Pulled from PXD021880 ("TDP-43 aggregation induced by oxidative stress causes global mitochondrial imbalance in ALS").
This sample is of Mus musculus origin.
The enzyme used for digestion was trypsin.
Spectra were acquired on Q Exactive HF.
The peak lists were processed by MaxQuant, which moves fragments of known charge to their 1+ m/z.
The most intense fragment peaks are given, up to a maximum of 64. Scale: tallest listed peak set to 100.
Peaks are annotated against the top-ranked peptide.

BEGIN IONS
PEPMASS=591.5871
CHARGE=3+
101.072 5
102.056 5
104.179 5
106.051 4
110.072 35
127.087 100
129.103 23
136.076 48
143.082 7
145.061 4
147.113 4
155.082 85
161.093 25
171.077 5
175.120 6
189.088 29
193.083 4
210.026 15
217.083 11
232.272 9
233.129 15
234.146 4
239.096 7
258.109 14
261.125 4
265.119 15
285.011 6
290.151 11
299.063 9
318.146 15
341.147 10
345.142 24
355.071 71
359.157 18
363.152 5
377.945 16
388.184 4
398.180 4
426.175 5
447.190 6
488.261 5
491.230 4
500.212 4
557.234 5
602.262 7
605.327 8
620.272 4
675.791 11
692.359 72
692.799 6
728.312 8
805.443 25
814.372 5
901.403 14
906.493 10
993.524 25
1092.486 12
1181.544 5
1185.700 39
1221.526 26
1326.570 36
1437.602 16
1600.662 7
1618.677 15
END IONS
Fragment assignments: 106.051: y1 +S, 363.152: y3 +QE, 500.212: y4 +H, 557.234: y5 +G, 814.372: y8 +SGL, 901.403: y9 +S, 620.272: y13^2, 1326.570: y14 +S, 728.312: y15^2 +E, 1618.677: y16 +Y, 155.082: b2 +GP, 318.146: b3 +Y, 447.190: b4 +E, 217.083: y2-18, 345.142: y3-18, 1221.526: y13-18, 1437.602: y15-18, 1600.662: y16-18, 127.087: a2, 290.151: a3, 145.061: internal-SG, 233.129: internal-PY-28, 258.109: internal-QE, 261.125: internal-PY, 101.072: imm Q, 102.056: imm E, 110.072: imm H, 136.076: imm Y
Peptide call: GPYESGSGHSSGLGHQES
Assignment confidence: high, 99%
Alternatives: none found
Modifications: none
Theoretical neutral mass: 1771.7398 Da
Precursor mass error: -0.2 ppm
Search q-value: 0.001
From protein: Hornerin (HRNR, Q86YZ3)
Location: 572-589
Protein's organism: Homo sapiens
Measured neutral mass: 1771.739 Da
Specificity: one end was not made by the enzyme
Stretches of unproven order: G1-P2, G6-H9, S11-L13, Q16-E17